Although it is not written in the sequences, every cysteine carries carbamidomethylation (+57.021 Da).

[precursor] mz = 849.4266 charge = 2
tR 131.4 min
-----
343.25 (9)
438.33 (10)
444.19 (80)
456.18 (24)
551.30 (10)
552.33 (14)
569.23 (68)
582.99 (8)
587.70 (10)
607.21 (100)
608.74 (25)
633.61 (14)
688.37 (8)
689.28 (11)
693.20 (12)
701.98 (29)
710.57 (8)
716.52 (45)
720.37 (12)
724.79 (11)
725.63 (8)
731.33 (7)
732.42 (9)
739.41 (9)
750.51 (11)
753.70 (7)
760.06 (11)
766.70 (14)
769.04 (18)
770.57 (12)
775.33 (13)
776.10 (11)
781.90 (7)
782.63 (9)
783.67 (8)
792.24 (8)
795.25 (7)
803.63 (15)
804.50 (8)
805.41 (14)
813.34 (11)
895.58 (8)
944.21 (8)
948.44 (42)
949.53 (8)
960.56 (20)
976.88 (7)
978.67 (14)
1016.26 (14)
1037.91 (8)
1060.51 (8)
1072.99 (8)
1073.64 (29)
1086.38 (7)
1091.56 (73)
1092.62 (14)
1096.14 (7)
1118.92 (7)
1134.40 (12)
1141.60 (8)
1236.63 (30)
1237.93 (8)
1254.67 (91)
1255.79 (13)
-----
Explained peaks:
- 444.19: y4+
- 607.21: y5+
- 720.37: y6+
- 948.44: y8+
- 750.51: b6+
- 1091.56: b9+
- 1254.67: b10+
- 732.42: b6-H2O+
- 960.56: b8-H2O+
- 1073.64: b9-H2O+
- 1236.63: b10-H2O+
- 949.53: y8+ isotope
- 1092.62: b9+ isotope
- 1255.79: b10+ isotope
Best match: LSIYCIDLLYPAQE
ID confidence: 90%
Chemical formula: C78H120N16O24S
Error: +0.3 ppm
Explained intensity: 45%
Bonds covered: 4 of 13
Organism: Schizosaccharomyces pombe

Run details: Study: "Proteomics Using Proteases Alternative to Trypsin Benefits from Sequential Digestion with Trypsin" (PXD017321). The biological source of the sample is Schizosaccharomyces pombe OY26. Sample conditions: strain: oy26; material: whole cell lysate; extract: in-gel digest with GluC. Digested with Glu-C. Instrument = LTQ Orbitrap Elite; fragmentation = CID. Fragment m/z values are accurate only to about 0.5.